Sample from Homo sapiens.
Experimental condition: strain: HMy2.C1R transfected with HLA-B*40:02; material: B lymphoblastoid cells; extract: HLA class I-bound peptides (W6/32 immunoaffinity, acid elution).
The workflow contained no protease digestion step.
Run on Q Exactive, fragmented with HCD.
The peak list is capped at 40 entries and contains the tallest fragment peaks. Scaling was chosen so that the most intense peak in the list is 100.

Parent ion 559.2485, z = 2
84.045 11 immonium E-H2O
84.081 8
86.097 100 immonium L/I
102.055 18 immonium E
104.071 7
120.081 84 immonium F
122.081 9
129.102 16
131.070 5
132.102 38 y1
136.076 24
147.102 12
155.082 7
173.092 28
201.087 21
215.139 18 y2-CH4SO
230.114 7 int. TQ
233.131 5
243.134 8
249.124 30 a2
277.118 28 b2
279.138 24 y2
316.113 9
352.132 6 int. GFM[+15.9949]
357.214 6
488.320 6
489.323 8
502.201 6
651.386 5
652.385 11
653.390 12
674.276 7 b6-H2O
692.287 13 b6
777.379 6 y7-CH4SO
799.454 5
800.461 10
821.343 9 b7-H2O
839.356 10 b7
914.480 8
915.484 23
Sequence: FETQEGFM[+15.9949]L
Probability correct: 99%
Elemental formula: C50H72N10O17S; Calculated monoisotopic mass: 1116.4798 Da; Precursor mass error: +2.4 ppm; Cleavages seen: 4 of 8; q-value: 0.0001; From protein: Serine/threonine-protein kinase pim-2 (PIM2, Q9P1W9); Organism: Homo sapiens